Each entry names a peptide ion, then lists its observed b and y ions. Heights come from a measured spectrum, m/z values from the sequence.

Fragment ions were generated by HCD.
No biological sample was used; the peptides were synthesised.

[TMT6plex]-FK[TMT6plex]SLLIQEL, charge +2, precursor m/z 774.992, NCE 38
mz 132.102 abund 7 y1
mz 377.239 abund 4 b1
mz 389.203 abund 2 y3
mz 467.810 abund 58 b4(2+)
mz 524.352 abund 100 b5(2+)
mz 580.894 abund 49 b6(2+)
mz 644.923 abund 40 b7(2+)
mz 709.445 abund 18 b8(2+)
mz 734.497 abund 3 b2
mz 821.529 abund 5 b3
mz 934.613 abund 9 b4
mz 1047.697 abund 14 b5
mz 1160.781 abund 7 b6
mz 1288.839 abund 1 b7

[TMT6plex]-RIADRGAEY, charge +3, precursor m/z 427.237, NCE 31
mz 182.081 abund 100 y1
mz 193.639 abund 38 b1(2+)
mz 250.181 abund 4 b2(2+)
mz 285.700 abund 4 b3(2+)
mz 311.124 abund 4 y2
mz 343.213 abund 80 b4(2+)
mz 386.271 abund 7 b1
mz 449.775 abund 7 b6(2+)
mz 485.293 abund 9 b7(2+)
mz 549.815 abund 36 b8(2+)
mz 595.283 abund 38 y5
mz 710.310 abund 16 y6
mz 781.348 abund 24 y7
mz 894.432 abund 27 y8

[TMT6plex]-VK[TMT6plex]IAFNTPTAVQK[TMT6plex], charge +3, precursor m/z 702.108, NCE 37
mz 302.205 abund 3 y3(2+)
mz 329.239 abund 11 b1
mz 343.752 abund 18 b2(2+)
mz 376.276 abund 46 y1
mz 400.294 abund 25 b3(2+)
mz 435.812 abund 47 b4(2+)
mz 436.774 abund 7 y6(2+)
mz 487.298 abund 14 y7(2+)
mz 504.334 abund 66 y2
mz 509.347 abund 35 b5(2+)
mz 566.368 abund 100 b6(2+)
mz 603.403 abund 58 y3
mz 616.892 abund 57 b7(2+)
mz 674.440 abund 36 y4
mz 686.497 abund 15 b2
mz 715.942 abund 14 b9(2+)
mz 751.461 abund 7 b10(2+)
mz 775.488 abund 27 y5
mz 799.581 abund 10 b3
mz 800.995 abund 4 b11(2+)
mz 870.618 abund 15 b4
mz 872.540 abund 70 y6
mz 888.543 abund 7 y12(2+)
mz 973.588 abund 16 y7
mz 1017.686 abund 10 b5
mz 1087.631 abund 8 y8
mz 1131.729 abund 22 b6
mz 1232.777 abund 10 b7
mz 1234.699 abund 4 y9
mz 1600.983 abund 3 b11

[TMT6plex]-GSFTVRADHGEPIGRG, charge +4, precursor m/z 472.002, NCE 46
mz 232.140 abund 3 y2
mz 250.153 abund 6 y5(2+)
mz 287.192 abund 2 b1
mz 289.162 abund 20 y3
mz 374.224 abund 10 b2
mz 400.882 abund 3 b9(3+)
mz 402.246 abund 25 y4
mz 439.258 abund 10 b6(2+)
mz 474.777 abund 3 b7(2+)
mz 499.299 abund 40 y5
mz 521.292 abund 9 b3
mz 532.290 abund 100 b8(2+)
mz 600.820 abund 1 b9(2+)
mz 622.340 abund 9 b4
mz 628.341 abund 2 y6
mz 629.331 abund 2 b10(2+)
mz 685.363 abund 3 y7
mz 721.408 abund 3 b5

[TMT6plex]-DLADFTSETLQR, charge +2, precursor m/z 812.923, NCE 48
mz 175.119 abund 50 y1
mz 303.178 abund 8 y2
mz 345.197 abund 100 b1
mz 416.262 abund 6 y3
mz 458.281 abund 23 b2
mz 517.309 abund 11 y4
mz 529.318 abund 21 b3
mz 644.345 abund 85 b4
mz 646.352 abund 2 y5
mz 733.384 abund 3 y6
mz 791.414 abund 16 b5
mz 834.432 abund 2 y7
mz 892.461 abund 5 b6
mz 979.493 abund 3 b7
mz 981.500 abund 9 y8
mz 1108.536 abund 2 b8
mz 1167.564 abund 1 y10
mz 1280.648 abund 2 y11

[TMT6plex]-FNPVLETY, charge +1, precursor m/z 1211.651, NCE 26
mz 377.239 abund 13 b1
mz 491.282 abund 54 b2
mz 588.334 abund 10 b3
mz 687.403 abund 62 b4
mz 721.377 abund 13 y6
mz 800.487 abund 72 b5
mz 835.420 abund 6 y7
mz 929.529 abund 100 b6
mz 1030.577 abund 61 b7

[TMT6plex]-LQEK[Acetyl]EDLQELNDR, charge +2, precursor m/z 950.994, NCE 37
mz 175.119 abund 100 y1
mz 290.146 abund 11 y2
mz 343.254 abund 64 b1
mz 404.189 abund 12 y3
mz 471.313 abund 40 b2
mz 507.769 abund 5 b6(2+)
mz 517.273 abund 41 y4
mz 600.355 abund 34 b3
mz 646.315 abund 12 y5
mz 692.862 abund 2 b9(2+)
mz 770.461 abund 27 b4
mz 774.374 abund 9 y6
mz 887.458 abund 79 y7
mz 899.504 abund 18 b5
mz 1002.485 abund 15 y8
mz 1014.531 abund 73 b6
mz 1127.615 abund 18 b7
mz 1131.528 abund 8 y9
mz 1255.673 abund 10 b8
mz 1301.633 abund 14 y10
mz 1384.716 abund 6 b9
mz 1430.676 abund 7 y11
mz 1558.734 abund 6 y12
mz 1726.870 abund 4 b12

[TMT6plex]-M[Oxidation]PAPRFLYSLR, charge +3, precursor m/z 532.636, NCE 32
mz 175.119 abund 100 y1
mz 269.653 abund 2 y4(2+)
mz 288.203 abund 5 y2
mz 375.235 abund 12 y3
mz 377.206 abund 47 b1
mz 399.728 abund 20 y6(2+)
mz 473.263 abund 3 b6(2+)
mz 474.258 abund 5 b2
mz 526.306 abund 10 y8(2+)
mz 529.805 abund 5 b7(2+)
mz 538.298 abund 26 y4
mz 545.295 abund 14 b3
mz 610.351 abund 64 y10(2+)
mz 651.382 abund 16 y5
mz 654.852 abund 29 b9(2+)
mz 711.394 abund 22 b10(2+)
mz 798.449 abund 26 y6
mz 1308.697 abund 1 b9

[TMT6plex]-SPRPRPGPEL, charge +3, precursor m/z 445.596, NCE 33
mz 132.102 abund 60 y1
mz 285.682 abund 100 b3(2+)
mz 317.202 abund 40 b1
mz 358.197 abund 15 y3
mz 412.259 abund 20 b5(2+)
mz 509.793 abund 15 y9(2+)
mz 512.271 abund 20 y5
mz 602.343 abund 20 b9(2+)
mz 765.425 abund 65 y7